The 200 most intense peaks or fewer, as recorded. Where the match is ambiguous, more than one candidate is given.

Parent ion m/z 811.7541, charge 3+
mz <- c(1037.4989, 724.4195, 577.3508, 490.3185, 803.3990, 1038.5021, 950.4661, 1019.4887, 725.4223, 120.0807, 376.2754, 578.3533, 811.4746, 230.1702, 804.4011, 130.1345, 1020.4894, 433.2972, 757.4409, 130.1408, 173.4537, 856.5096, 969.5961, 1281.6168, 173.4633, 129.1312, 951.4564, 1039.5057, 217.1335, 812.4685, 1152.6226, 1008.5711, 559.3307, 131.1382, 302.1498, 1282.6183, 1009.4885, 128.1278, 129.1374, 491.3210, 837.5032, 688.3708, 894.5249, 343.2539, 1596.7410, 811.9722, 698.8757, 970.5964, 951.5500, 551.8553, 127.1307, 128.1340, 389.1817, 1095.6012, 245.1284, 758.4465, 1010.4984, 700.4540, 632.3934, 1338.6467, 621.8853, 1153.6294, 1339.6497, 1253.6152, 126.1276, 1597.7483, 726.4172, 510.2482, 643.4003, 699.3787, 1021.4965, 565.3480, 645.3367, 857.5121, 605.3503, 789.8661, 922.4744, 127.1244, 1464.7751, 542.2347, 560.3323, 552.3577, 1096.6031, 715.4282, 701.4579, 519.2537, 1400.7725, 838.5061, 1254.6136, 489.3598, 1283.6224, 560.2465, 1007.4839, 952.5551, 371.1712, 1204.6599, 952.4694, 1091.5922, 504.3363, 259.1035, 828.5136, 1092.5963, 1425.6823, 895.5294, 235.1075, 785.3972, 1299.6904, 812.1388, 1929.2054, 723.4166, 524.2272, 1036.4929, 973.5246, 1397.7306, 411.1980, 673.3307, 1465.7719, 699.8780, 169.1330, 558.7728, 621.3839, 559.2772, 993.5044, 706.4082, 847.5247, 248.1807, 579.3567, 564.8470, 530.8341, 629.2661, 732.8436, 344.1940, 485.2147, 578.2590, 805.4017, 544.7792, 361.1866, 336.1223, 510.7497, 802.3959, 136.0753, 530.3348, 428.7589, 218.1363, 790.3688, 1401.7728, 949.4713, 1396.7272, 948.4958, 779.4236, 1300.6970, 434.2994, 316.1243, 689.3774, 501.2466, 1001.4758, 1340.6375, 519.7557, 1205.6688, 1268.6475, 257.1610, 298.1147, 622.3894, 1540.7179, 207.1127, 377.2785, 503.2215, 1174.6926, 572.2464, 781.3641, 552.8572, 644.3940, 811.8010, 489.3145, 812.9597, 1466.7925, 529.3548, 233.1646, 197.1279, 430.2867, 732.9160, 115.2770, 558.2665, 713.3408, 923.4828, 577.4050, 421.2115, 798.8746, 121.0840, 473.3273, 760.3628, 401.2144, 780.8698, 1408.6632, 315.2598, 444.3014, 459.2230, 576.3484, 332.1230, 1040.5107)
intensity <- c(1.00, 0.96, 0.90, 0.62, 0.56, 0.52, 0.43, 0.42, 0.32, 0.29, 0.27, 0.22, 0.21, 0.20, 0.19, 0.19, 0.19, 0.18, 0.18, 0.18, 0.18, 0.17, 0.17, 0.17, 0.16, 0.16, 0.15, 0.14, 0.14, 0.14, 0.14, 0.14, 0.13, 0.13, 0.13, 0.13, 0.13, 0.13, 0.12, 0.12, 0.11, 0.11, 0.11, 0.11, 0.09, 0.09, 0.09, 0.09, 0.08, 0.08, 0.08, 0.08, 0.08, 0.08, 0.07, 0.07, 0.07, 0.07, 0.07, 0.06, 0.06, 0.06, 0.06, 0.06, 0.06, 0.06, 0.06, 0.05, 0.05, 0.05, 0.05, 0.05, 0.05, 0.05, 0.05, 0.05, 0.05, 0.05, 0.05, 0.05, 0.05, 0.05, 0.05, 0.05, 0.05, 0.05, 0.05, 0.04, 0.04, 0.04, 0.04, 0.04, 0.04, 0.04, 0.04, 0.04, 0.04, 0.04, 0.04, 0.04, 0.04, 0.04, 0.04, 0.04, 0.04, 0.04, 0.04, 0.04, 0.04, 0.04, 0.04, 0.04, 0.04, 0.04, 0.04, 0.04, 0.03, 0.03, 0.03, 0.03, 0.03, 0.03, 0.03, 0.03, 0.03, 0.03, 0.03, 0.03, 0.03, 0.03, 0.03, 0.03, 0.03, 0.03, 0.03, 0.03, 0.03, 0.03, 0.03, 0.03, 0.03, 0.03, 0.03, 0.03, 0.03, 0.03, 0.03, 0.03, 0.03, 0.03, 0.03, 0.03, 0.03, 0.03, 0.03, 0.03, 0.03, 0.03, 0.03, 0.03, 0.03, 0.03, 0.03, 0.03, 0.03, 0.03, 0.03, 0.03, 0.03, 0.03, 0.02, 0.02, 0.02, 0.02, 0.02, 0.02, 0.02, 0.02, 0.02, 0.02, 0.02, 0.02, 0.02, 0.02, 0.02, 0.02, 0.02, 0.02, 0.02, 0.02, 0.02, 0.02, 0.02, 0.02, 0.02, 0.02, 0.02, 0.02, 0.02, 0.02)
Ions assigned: 1037.4989 [b7], 724.4195 [y5], 577.3508 [y4], 490.3185 [y3], 803.3990 [b5], 1038.5021 [b7 iso1], 950.4661 [b6], 1019.4887 [b7-H2O], 725.4223 [y5 iso1], 120.0807 [F immonium], 376.2754 [y1], 578.3533 [y4 iso1], 230.1702 [cleaved tag], 804.4011 [b5 iso1], 130.1345 [reporter], 1020.4894 [b7-H2O iso1], 433.2972 [y2], 130.1408 [reporter], 1281.6168 [b9], 129.1312 [reporter], 1039.5057 [b7 iso2], 217.1335 [internal-PF-CO], 1152.6226 [y11], 1008.5711 [y9], 559.3307 [b3], 131.1382 [reporter], 302.1498 [internal-PFG], 1282.6183 [b9 iso1], 128.1278 [reporter], 129.1374 [reporter], 491.3210 [y3 iso1], 837.5032 [y6], 688.3708 [b4], 894.5249 [y7], 343.2539 [b1], 1596.7410 [b14], 698.8757 [y13²⁺], 951.5500 [y8], 127.1307 [reporter], 128.1340 [reporter], 389.1817 [internal-SPFG], 1095.6012 [y10], 245.1284 [internal-PF], 1338.6467 [b10], 1153.6294 [y11 iso1], 1339.6497 [b10 iso1], 126.1276 [reporter], 1597.7483 [b14 iso1], 699.3787 [y13²⁺ iso1], 1021.4965 [b7-H2O iso2], 922.4744 [a6], 127.1244 [reporter], 560.3323 [b3 iso1], 1096.6031 [y10 iso1], 838.5061 [y6 iso1], 1283.6224 [b9 iso2], 952.5551 [y8 iso1], 259.1035 [internal-GSGG], 1425.6823 [b11], 895.5294 [y7 iso1], 235.1075 [internal-FS], 1299.6904 [y12], 699.8780 [y13²⁺ iso2], 706.4082 [y5-H2O], 579.3567 [y4 iso2], 805.4017 [b5 iso2], 218.1363 [internal-PF-CO iso1], 1300.6970 [y12 iso1], 434.2994 [y2 iso1], 689.3774 [b4 iso1], 207.1127 [internal-FS-CO], 377.2785 [y1 iso1], 503.2215 [internal-PFGSGG], 923.4828 [a6 iso1], 121.0840 [F immonium iso1], 315.2598 [a1], 444.3014 [b2], 1040.5107 [b7 iso3]
Best candidate: [TMT6plex]-LTDEDFSPFGSGGGLFSGGK[TMT6plex]
Conf.: 99%
Other possibilities: none in contention
Mods: a TMT 6/10/11-plex tag on the N-terminus and a TMT 6/10/11-plex tag on K20
Elemental formula: C104[13C]8H167N23[15N]2O35
Monoisotopic mass: 2432.2266 Da
Mass error: +5.7 ppm
Intensity explained: 68%
Bonds covered: 19 of 19

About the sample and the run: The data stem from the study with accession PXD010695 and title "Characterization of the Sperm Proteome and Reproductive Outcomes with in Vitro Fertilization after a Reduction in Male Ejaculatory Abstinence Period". The origin of the sample is Homo sapiens. The sample: material: sperm from semen; clinical group: normal. The peptides come from proteins digested with trypsin. Spectra from Orbitrap Fusion, fragmentation method HCD.